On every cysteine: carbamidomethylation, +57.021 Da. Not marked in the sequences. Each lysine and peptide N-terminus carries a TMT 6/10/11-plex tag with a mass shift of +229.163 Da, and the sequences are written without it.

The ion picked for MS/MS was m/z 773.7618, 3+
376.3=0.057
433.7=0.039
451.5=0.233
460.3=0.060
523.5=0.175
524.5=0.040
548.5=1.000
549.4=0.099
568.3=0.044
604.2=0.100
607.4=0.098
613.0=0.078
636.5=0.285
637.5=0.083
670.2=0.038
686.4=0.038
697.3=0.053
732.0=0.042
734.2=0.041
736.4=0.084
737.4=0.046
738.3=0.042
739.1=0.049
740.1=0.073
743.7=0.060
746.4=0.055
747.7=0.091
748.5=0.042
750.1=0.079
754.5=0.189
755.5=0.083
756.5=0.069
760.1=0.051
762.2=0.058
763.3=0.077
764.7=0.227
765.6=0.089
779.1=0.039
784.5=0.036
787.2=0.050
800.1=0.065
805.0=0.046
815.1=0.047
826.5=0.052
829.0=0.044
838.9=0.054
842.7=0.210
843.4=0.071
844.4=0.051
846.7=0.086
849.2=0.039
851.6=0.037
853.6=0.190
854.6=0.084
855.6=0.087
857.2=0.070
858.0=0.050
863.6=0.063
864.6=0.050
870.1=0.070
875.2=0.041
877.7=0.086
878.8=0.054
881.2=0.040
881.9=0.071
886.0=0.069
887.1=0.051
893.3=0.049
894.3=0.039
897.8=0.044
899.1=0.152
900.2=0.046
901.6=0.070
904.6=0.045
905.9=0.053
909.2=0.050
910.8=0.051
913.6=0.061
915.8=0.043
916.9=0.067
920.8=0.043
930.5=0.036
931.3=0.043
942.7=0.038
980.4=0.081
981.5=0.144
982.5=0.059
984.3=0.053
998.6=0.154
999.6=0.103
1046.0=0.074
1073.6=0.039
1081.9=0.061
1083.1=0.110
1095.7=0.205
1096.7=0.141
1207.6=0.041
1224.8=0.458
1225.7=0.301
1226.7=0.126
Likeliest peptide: MVFFVQNEPPHQIFK (high)
Calculated mass: 2318.2651 Da | Cleavages seen: 12 of 14 | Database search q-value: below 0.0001 | From protein: Dyslexia-associated protein KIAA0319-like protein (KIAA0319L, Q8IZA0) | Organism: Homo sapiens | Neutral mass: 2318.264 Da
Fragment ions: 376.3 -> y1, 451.5 -> y5++, 460.3 -> b2, 523.5 -> y2, 524.5 -> y2 isotope, 548.5 -> b7++ or y7++, 607.4 -> b3, 636.5 -> y3, 637.5 -> y3 isotope, 736.4 -> b4-H2O, 737.4 -> b4-H2O isotope, 754.5 -> b4, 755.5 -> b4 isotope, 764.7 -> y4, 765.6 -> y4 isotope, 842.7 -> b12++, 853.6 -> b5, 854.6 -> b5 isotope, 899.1 -> b13++, 901.6 -> y5, 980.4 -> y14++, 998.6 -> y6, 999.6 -> y6 isotope, 1095.7 -> b7 or y7, 1224.8 -> y8, 1225.7 -> y8 isotope

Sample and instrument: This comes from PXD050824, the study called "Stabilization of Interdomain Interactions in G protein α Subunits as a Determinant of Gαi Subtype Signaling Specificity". Origin (species): Homo sapiens. Proximity-labeling proteomics compared the interaction partners of the closely related G protein subunits Gαi1 and Gαi2 to explain why Gαi1 engages targets such as PDZ-RhoGEF more strongly. Labeled proteins were digested on bead, multiplexed with TMT 11-plex and fractionated, so each run mixes all conditions. Enzyme: trypsin. Acquired on Orbitrap Fusion with CID. Fragment tolerance: 0.5 m/z.